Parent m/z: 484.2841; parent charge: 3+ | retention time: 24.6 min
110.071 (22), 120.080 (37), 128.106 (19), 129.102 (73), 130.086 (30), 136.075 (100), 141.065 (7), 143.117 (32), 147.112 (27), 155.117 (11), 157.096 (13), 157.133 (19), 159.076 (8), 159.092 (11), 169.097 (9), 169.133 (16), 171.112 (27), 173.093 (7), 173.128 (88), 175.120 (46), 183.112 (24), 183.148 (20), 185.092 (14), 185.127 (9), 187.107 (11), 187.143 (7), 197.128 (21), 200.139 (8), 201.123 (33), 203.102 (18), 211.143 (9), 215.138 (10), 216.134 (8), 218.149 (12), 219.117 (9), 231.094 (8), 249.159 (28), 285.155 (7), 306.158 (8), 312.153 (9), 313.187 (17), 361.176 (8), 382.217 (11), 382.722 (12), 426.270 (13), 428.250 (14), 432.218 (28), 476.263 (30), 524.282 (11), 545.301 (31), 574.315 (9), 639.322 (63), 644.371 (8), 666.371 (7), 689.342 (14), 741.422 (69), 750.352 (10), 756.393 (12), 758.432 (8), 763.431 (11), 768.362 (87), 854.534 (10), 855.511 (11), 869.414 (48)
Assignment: VANPSKIPVIAGER 99%
Mods: none; Formula: C64H111N19O19; Share of listed intensity explained: 17%; Neutral mass: 1449.830 Da
Identified fragments:
110.071 22 none
120.080 37 none
128.106 19 none
129.102 73 none
130.086 30 none
136.075 100 none
141.065 7 none
143.117 32 a2
147.112 27 none
155.117 11 none
157.096 13 none
157.133 19 none
159.076 8 none
159.092 11 none
169.097 9 none
169.133 16 none
171.112 27 b2
173.093 7 none
173.128 88 none
175.120 46 y1
183.112 24 none
183.148 20 none
185.092 14 none
185.127 9 none
187.107 11 none
187.143 7 none
197.128 21 none
200.139 8 none
201.123 33 none
203.102 18 none
211.143 9 none
215.138 10 none
216.134 8 none
218.149 12 none
219.117 9 none
231.094 8 none
249.159 28 none
285.155 7 b3
306.158 8 none
312.153 9 none
313.187 17 none
361.176 8 none
382.217 11 none
382.722 12 none
426.270 13 none
428.250 14 none
432.218 28 y4
476.263 30 none
524.282 11 none
545.301 31 y5
574.315 9 none
639.322 63 none
644.371 8 y6
666.371 7 none
689.342 14 none
741.422 69 y7
750.352 10 none
756.393 12 none
758.432 8 none
763.431 11 none
768.362 87 none
854.534 10 none
855.511 11 none
869.414 48 none

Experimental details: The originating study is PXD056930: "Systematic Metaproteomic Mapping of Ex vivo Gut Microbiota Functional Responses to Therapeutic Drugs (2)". Experimental condition: organism: human gut metagenome; material: feces (ex vivo cultured gut microbiota). Proteins were subjected to digestion with trypsin. MS2 spectra: HCD, acquired on Orbitrap Exploris 480.